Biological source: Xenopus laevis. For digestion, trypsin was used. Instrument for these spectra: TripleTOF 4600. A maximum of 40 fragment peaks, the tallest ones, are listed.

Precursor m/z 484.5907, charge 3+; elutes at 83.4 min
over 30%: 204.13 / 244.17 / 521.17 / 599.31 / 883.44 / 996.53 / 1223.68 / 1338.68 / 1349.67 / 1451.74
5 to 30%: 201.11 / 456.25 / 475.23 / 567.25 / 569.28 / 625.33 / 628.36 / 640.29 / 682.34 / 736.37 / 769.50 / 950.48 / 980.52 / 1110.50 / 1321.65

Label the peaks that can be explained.
599.31 (y5); 1338.68 (y11); 883.44 (y7); 996.53 (y8); 244.17 (y2); 1321.65 (y11-NH3); 456.25 (b4); 736.37 (y6)

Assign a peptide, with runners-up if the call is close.
LDNLIFHPEEPK (0.99)

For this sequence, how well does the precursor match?
The error is +3.2 ppm relative to the theoretical m/z of 484.5892.